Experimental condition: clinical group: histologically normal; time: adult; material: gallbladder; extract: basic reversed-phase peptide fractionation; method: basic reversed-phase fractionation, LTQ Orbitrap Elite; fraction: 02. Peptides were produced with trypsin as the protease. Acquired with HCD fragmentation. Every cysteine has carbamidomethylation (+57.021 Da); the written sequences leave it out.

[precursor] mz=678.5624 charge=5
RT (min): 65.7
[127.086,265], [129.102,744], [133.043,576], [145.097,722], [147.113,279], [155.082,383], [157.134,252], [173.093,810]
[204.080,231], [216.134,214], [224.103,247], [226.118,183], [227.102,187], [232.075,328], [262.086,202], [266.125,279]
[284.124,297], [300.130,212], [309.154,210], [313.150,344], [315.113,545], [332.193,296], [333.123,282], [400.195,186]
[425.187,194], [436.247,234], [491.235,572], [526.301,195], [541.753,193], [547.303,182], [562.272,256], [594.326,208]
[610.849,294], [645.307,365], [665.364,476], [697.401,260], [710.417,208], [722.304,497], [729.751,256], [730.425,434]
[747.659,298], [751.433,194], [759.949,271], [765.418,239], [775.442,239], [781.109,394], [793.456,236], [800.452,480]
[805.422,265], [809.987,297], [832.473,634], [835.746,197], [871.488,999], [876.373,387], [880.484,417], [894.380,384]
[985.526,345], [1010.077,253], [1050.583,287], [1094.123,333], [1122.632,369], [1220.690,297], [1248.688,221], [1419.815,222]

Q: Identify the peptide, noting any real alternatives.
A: ATCAPQHGAPGPGPADASKVVAKGLGLSKAYVGQK
Confidence: high

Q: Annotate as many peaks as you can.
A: y1+ (147.113), y3+ (332.193), y4++ (216.134), y5+ (594.326), y6+ (665.364), y7+ (793.456), y8+ (880.484), y10+ (1050.583), y12+ (1220.690), y12++ (610.849), y14+ (1419.815), y14++ (710.417), y15++ (759.949), y20++ (1010.077), y21+++ (697.401), y22++ (1094.123), y22+++ (729.751), y23++ (1122.632), y24+++ (781.109), y26+++ (832.473), b2+ (173.093), b3+ (333.123), b9+ (894.380), y1-H2O+ (129.102), y15-NH3++ (751.433), b2-H2O+ (155.082), b3-H2O+ (315.113), b9-H2O+ (876.373), a2+ (145.097), internal-CA-CO (204.080), internal-PQ (226.118), internal-CA (232.075), internal-TC (262.086), internal-QH (266.125), internal-PAD (284.124), internal-PGPG (309.154), internal-PQHGA (491.235), imm. C(cam) (133.043)